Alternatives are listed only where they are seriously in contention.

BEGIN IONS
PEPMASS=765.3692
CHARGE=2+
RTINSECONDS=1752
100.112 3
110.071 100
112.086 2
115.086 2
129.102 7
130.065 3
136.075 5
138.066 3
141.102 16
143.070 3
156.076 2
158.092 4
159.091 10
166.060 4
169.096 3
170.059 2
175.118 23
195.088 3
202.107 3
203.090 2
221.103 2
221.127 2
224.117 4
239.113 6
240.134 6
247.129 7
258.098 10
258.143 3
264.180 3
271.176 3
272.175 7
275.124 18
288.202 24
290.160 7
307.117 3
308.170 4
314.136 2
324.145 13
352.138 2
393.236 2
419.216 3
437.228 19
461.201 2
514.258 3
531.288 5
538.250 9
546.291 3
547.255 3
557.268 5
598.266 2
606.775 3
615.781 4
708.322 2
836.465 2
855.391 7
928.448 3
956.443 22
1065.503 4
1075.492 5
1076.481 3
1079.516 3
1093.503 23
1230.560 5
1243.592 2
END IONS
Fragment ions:
- 175.118: y1
- 288.202: y2
- 531.288: y4
- 956.443: y7
- 1093.503: y8
- 547.255: y8++
- 1230.560: y9
- 615.781: y9++
- 437.228: b3
- 158.092: y1-NH3
- 271.176: y2-NH3
- 514.258: y4-NH3
- 1075.492: y8-H2O
- 1076.481: y8-NH3
- 538.250: y8-H2O++
- 606.775: y9-H2O++
- 419.216: b3-H2O
- 272.175: a2
- 247.129: int HH-CO
- 275.124: int HH
- 324.145: int WH
- 461.201: int WHH
- 110.071: imm(H)
- 112.086: imm(R-NH3)
- 136.075: imm(Y)
- 159.091: imm(W)
Possible identities:
1) IWHHS(+27.99)FYNELR | probable
Modifications: formylation on S5
Chemical formula: C72H96N20O18
Mass error: +1.8 ppm
Precursor neutral mass: 1528.724 Da
Stretches of unproven order: I1-W2, S5-Y7, N8-E9

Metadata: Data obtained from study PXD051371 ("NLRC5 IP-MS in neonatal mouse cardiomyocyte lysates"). The sample material stems from Mus musculus. Neonatal mouse cardiomyocyte lysates were immunoprecipitated with an anti-NLRC5 antibody or control IgG to identify NLRC5-interacting proteins. Runs appear to come from two cell conditions, likely a negative control and NLRC5 overexpression. Cleavage enzyme: trypsin. MS instrument: Q Exactive HF | fragmentation: HCD.